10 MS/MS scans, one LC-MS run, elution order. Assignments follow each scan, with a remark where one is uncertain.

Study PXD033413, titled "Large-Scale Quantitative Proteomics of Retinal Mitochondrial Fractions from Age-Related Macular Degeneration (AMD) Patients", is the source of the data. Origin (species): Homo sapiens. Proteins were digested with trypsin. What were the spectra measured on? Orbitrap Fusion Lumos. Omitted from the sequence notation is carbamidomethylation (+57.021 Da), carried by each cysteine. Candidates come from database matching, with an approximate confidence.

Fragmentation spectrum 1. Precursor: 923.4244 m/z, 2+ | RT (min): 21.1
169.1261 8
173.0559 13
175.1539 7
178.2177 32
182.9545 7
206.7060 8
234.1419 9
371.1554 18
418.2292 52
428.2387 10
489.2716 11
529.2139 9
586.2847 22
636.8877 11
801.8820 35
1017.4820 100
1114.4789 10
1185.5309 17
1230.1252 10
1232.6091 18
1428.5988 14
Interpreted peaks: y2 +SK (234.1419) | y4 +PS (418.2292) | y5 +A (489.2716) | y11 (1017.4820) | y13 +SK (1232.6091) | y17++ (801.8820) | b2 +DG (173.0559) | b16 (1428.5988) | internal PASD (371.1554) | internal PASDSK (586.2847)
Likeliest peptide: DGAPASDSKPGSSEAAPSSK
Match confidence: 90%

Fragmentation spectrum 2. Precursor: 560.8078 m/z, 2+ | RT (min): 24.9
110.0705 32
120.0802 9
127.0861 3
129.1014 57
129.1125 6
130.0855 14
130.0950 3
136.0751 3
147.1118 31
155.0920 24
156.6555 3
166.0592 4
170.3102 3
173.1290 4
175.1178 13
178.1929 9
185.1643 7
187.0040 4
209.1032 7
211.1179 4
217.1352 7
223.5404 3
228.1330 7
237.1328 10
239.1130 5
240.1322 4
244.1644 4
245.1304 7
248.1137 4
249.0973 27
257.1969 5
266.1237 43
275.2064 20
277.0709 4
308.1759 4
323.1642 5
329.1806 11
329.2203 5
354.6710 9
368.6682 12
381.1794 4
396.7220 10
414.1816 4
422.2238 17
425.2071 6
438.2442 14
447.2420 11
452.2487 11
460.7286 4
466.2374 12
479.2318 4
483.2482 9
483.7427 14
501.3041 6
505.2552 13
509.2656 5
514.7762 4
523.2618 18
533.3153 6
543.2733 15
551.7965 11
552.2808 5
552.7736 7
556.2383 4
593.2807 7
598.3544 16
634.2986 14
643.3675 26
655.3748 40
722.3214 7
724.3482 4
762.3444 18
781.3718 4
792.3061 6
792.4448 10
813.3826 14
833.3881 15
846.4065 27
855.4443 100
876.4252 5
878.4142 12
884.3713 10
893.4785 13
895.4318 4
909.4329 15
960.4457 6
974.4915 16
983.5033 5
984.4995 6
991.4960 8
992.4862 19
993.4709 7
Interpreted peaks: y1 +K (147.1118) | y2 +K (275.2064) | y4 +PE (501.3041) | y5 +P (598.3544) | y6 +G (655.3748) | y7++ +H (396.7220) | y8 +T (893.4785) | y8++ (447.2420) | b3 +GGI (228.1330) | b4 +T (329.1806) | b5 +H (466.2374) | b6 +G (523.2618) | b9 +PPE (846.4065) | b10 +K (974.4915) | y1-H2O (129.1014) | y1-NH3 (130.0855) | y2-H2O (257.1969) | y8-H2O++ (438.2442) | b6-H2O (505.2552) | precursor-H2O++ (551.7965) | internal PPEK (452.2487) | imm H (110.0705)
Likeliest peptide: GGITHGPPEKK
Match confidence: 99%

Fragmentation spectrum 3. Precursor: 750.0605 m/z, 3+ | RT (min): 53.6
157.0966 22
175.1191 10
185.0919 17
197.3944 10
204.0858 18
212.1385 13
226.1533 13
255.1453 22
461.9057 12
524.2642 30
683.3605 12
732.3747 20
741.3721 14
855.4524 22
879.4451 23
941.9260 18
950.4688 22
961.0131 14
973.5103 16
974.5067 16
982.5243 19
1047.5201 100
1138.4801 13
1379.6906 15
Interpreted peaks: y9 (950.4688) | y10 +P (1047.5201) | y10++ (524.2642) | b2 +SP (185.0919) | a2 (157.0966) | internal KP (226.1533)
Likeliest peptide: SPTPRVYGTIKPAFNQNSAAK via the M+1 peak
Match confidence: 90%

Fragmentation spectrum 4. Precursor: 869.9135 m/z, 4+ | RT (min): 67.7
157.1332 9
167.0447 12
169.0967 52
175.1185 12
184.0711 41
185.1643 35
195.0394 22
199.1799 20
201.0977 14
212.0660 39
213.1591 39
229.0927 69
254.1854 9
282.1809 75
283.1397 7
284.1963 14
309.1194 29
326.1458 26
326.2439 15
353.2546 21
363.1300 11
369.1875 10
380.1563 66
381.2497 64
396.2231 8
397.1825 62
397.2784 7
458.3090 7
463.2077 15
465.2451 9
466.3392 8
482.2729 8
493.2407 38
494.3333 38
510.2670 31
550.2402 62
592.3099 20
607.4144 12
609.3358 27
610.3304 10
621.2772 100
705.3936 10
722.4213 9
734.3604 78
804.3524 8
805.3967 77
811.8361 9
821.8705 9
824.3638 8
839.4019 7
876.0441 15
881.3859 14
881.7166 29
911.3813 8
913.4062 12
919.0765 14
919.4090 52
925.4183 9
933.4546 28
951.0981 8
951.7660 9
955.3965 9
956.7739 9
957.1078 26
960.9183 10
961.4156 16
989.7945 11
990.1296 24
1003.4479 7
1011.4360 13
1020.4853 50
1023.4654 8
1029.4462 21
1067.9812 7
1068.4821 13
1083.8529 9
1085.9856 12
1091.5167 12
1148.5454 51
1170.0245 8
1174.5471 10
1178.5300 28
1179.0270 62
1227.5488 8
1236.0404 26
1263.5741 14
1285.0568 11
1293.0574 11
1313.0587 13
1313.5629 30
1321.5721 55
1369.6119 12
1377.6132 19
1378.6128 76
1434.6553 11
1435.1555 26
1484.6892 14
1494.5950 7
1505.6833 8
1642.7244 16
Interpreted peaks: y1 +R (175.1185) | y3 +CQ (463.2077) | y4 +S (550.2402) | y5 +A (621.2772) | y6 +L (734.3604) | y7 +A (805.3967) | y8 +Q (933.4546) | y9 +S (1020.4853) | y10 +A (1091.5167) | y11 +G (1148.5454) | y12 +D (1263.5741) | y13 +N (1377.6132) | y14 +Q (1505.6833) | y15 +H (1642.7244) | y15++ (821.8705) | y17++ +YD (960.9183) | y18++ +H (1029.4462) | y19++ +I (1085.9856) | y21++ +GQ (1178.5300) | y22++ +N[+0.9840] (1236.0404) | y22+++ (824.3638) | y23++ +N (1293.0574) | y24++ +G (1321.5721) | y24+++ (881.3859) | y25+++ +I (919.0765) | y26++ +I (1434.6553) | y26+++ (956.7739) | y27+++ +V (989.7945) | b2 +NN (229.0927) | b3 +P (326.1458) | b4 +A (397.1825) | b5 +I (510.2670) | b6 +V (609.3358) | b7 +I (722.4213) | y24-NH3++ (1313.0587) | y25-NH3++ (1369.6119) | b2-NH3 (212.0660) | b3-NH3 (309.1194) | b4-NH3 (380.1563) | b5-NH3 (493.2407) | b6-NH3 (592.3099) | b7-NH3 (705.3936) | a2 (201.0977) | a4 (369.1875) | a5 (482.2729) | internal PA (169.0967) | internal IV-CO (185.1643) | internal IV (213.1591) | internal PAI (282.1809) | internal NPA (283.1397) | internal AIV (284.1963) | internal IVI (326.2439) | internal PAIV (381.2497) | internal NPAI (396.2231) | internal AIVI (397.2784) | internal PAIVI (494.3333) | internal PAIVII (607.4144) | y24+++ 13C (881.7166) | y26+++ 13C (957.1078) | y17++ 13C (961.4156) | y27+++ 13C (990.1296) | y21++ 13C (1179.0270) | y24-NH3++ 13C (1313.5629) | y26++ 13C (1435.1555)
Likeliest peptide: NNPAIVIIGNN[+0.9840]GQIHYDHQNDGASQALASCQR
Match confidence: 95%

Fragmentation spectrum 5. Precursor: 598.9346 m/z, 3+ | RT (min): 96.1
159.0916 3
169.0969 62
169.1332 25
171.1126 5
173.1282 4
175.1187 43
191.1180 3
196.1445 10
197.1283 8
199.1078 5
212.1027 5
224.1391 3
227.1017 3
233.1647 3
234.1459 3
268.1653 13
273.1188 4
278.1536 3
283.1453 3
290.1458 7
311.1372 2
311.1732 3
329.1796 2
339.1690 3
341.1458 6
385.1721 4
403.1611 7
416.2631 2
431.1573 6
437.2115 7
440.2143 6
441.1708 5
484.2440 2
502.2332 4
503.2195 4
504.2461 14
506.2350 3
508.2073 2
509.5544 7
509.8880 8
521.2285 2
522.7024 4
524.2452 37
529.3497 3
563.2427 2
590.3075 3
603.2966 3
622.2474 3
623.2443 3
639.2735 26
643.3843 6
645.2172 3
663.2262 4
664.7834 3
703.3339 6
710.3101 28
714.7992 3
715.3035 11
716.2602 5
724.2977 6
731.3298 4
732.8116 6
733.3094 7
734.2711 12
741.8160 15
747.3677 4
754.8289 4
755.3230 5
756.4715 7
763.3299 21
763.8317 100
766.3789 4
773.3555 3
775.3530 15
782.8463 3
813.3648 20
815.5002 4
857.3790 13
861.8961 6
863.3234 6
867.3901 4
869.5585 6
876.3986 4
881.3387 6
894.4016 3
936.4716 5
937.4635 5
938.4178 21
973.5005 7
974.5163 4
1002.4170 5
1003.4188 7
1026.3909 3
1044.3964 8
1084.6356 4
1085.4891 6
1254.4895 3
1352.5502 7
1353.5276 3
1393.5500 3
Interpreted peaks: y1 +R (175.1187) | y2 +D (290.1458) | y3 +F (437.2115) | y4 +S (524.2452) | y5 +D[+23.9581] (663.2262) | y6 +A (734.2711) | y7 +F (881.3387) | y7++ (441.1708) | y8 +Y (1044.3964) | y8++ (522.7024) | b2 +AP (169.0969) | b3 +V (268.1653) | y2-NH3 (273.1188) | y4-H2O (506.2350) | y5-H2O (645.2172) | y6-H2O (716.2602) | y7-H2O (863.3234) | y8-H2O (1026.3909) | y10-H2O (1254.4895) | internal PTGE (385.1721)
Likeliest peptide: APVPTGEVYFADSFDR with an aluminium ion in place of three protons (+23.958 Da); the site is not settled
Match confidence: 90%

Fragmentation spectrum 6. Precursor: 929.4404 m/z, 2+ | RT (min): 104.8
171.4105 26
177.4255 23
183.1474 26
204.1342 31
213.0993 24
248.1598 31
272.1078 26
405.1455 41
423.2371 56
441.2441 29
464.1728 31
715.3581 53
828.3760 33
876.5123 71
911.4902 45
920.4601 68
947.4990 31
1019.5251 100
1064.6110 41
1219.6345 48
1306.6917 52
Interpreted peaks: y2 +TK (248.1598) | y8 (920.4601) | y9 +V (1019.5251) | y11 +TV (1219.6345) | y12 +S (1306.6917) | b4 (405.1455) | b3-H2O (272.1078)
Likeliest peptide: ASMDFSTVVSEEDLVTK
Match confidence: 90%

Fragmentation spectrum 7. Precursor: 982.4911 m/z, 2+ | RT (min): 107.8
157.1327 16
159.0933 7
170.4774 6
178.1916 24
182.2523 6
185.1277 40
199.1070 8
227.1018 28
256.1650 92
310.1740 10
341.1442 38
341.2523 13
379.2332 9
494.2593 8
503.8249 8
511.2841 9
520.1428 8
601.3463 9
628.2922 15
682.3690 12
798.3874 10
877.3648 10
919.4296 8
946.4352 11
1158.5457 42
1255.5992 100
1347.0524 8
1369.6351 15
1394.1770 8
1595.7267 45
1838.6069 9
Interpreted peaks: y2 +YK (310.1740) | y6 (877.3648) | y9 +PAI (1158.5457) | y10 +P (1255.5992) | y10++ (628.2922) | y11 +N (1369.6351) | y13 +PE (1595.7267) | b2 +LA (185.1277) | b3 +A (256.1650) | a2 (157.1327) | internal PE-CO (199.1070) | internal PE (227.1018) | internal PEN (341.1442) | internal PPAI (379.2332) | internal PPAID (494.2593) | imm W (159.0933)
Likeliest peptide: LAALPENPPAIDW[+31.9898]AYYK
Match confidence: 85%

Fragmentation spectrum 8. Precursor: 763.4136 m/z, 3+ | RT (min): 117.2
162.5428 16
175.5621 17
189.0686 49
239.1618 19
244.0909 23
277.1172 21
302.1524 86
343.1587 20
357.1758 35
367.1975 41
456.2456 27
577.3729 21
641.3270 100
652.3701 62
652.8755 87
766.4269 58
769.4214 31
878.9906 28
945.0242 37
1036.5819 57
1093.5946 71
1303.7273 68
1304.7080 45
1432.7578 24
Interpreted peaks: y5 (641.3270) | y6 +K (769.4214) | y9 +PGL (1036.5819) | y10 +G (1093.5946) | y12 +PL (1303.7273) | y12++ (652.3701) | y13 +E (1432.7578) | y14++ +V (766.4269) | b2 +MG (189.0686) | b3 +L (302.1524) | internal DQ (244.0909) | internal VDQ (343.1587) | internal DQL (357.1758) | internal LVDQ (456.2456) | y12++ 13C (652.8755)
Likeliest peptide: MGLVDQLVEPLGPGLKPPE[+14.0157]ER
Match confidence: 15%
Close rivals: MGLVDQLVEPLGPGLKPPEE[+14.0157]R (15%)
The peaks do not settle the modification site.

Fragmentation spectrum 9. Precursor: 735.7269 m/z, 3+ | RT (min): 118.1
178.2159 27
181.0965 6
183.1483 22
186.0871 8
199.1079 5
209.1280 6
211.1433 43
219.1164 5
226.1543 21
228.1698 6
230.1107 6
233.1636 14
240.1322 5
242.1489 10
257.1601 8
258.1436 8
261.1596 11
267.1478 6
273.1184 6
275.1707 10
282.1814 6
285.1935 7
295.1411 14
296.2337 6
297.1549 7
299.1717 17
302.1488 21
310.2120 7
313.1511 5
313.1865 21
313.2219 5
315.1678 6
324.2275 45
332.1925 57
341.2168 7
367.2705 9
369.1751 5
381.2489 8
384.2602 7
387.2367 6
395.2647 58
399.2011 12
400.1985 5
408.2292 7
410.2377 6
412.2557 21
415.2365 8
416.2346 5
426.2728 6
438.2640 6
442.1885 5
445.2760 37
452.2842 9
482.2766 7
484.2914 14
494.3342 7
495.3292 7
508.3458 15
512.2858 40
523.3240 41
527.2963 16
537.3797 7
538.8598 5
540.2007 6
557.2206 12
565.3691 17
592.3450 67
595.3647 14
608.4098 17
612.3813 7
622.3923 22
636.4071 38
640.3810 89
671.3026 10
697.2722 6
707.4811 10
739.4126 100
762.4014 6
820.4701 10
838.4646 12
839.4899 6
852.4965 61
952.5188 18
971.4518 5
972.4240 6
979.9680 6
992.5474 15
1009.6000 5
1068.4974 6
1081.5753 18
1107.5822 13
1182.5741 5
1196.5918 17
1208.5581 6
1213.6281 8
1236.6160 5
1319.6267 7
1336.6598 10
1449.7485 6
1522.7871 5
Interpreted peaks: y2 +QK (275.1707) | y3 +G (332.1925) | y4 +L (445.2760) | y5 +F (592.3450) | y6 +F (739.4126) | y7 +L (852.4965) | b2 +KP (226.1543) | b5 +PGF (527.2963) | b6 +L (640.3810) | b9 +PTN (952.5188) | b10 +E (1081.5753) | b11 +D (1196.5918) | y2-H2O (257.1601) | y2-NH3 (258.1436) | y3-NH3 (315.1678) | y12-H2O (1449.7485) | b2-NH3 (209.1280) | b8-H2O (820.4701) | a6 (612.3813) | internal PTN-H2O (295.1411) | internal LGQ (299.1717) | internal PGF (302.1488) | internal PTN (313.1511) | internal PPGF (399.2011) | internal LFF (408.2292) | internal PGFL (415.2365) | internal PPGFL (512.2858) | internal PTNED (557.2206)
Likeliest peptide: KPPGFLPTNEDRLFFLGQK via the M+1 peak
Match confidence: 70%
Close rivals: KPPGFLPTN[+0.9840]EDRLFFLGQK (20%)
Either deamidation, or the instrument picked a heavier isotope.

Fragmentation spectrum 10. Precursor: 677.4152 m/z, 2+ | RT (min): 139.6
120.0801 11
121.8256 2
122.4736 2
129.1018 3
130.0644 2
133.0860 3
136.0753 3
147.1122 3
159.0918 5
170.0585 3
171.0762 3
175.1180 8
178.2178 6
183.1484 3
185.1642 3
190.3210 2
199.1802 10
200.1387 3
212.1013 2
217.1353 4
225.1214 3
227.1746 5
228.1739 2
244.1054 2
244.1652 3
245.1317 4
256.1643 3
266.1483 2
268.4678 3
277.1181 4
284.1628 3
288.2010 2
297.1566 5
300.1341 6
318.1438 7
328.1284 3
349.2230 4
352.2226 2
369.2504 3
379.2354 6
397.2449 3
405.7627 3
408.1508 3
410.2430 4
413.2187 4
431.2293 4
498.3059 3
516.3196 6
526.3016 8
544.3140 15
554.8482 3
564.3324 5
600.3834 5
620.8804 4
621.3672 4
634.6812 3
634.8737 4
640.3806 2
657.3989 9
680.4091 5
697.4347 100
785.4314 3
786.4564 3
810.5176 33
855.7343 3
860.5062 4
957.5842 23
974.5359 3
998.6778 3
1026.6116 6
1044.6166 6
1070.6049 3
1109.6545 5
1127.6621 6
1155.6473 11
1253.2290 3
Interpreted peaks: y1 +R (175.1180) | y2 +L (288.2010) | y5 +AQL (600.3834) | y6 +P (697.4347) | y6++ (349.2230) | y7 +L (810.5176) | y7++ (405.7627) | y8 +F (957.5842) | y9 +S (1044.6166) | y10 +T[-18.0106] (1127.6621) | y10++ (564.3324) | y11++ +L (620.8804) | b2 +LL (227.1746) | b4 +T[-18.0106]S (397.2449) | b5 +F (544.3140) | b6 +L (657.3989) | y6-NH3 (680.4091) | y9-H2O (1026.6116) | y10-H2O (1109.6545) | b4-H2O (379.2354) | b5-H2O (526.3016) | a2 (199.1802) | a4 (369.2504) | a5 (516.3196) | internal T[-18.0106]S (171.0762) | internal LT[-18.0106]S-H2O (266.1483) | internal LT[-18.0106]S (284.1628) | internal PAQ (297.1566) | internal T[-18.0106]SF-H2O (300.1341) | internal T[-18.0106]SF (318.1438) | internal LPAQ (410.2430) | internal LT[-18.0106]SF (431.2293) | imm F (120.0801)
Likeliest peptide: LLT[-18.0106]SFLPAQLLR
Match confidence: 65%
Close rivals: LLTS[-18.0106]FLPAQLLR (25%)
The peaks do not settle the modification site.